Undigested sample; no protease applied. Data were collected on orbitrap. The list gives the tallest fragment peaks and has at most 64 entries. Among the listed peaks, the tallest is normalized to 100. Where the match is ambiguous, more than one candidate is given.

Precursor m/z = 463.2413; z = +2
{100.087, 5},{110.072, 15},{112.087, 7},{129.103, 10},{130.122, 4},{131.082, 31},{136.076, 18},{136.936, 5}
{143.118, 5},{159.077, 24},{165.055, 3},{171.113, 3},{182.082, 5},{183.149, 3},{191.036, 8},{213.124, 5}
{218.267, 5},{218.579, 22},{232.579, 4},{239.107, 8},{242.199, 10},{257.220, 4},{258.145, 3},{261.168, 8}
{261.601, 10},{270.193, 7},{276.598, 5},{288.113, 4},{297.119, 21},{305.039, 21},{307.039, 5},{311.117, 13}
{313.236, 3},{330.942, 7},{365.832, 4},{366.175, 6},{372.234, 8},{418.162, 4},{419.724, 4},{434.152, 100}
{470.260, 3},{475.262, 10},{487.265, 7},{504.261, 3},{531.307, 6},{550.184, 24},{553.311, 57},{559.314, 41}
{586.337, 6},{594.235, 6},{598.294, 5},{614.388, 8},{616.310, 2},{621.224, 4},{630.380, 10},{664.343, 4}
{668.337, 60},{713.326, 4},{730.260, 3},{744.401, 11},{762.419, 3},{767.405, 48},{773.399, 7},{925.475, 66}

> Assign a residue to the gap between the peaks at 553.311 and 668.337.
Observed 115.026, residue mass 115.027, matched to aspartate (D).

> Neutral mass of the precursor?
It is 924.468 Da, since (m/z − 1.00728) × 2 gives that value.

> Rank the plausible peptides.
SGLDRSKY
Assignment confidence: 0.98
Other possibilities: none close

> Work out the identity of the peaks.
112.087 -> imm(R-NH3), 136.076 -> imm(Y), 182.082 -> y1, 258.145 -> b3, 419.724 -> y7++, 553.311 -> y4, 598.294 -> b6-H2O, 616.310 -> b6, 668.337 -> y5, 744.401 -> b7, 925.475 -> precursor

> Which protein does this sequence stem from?
RNA helicase aquarius (AQR, O60306), residues 1019 to 1026.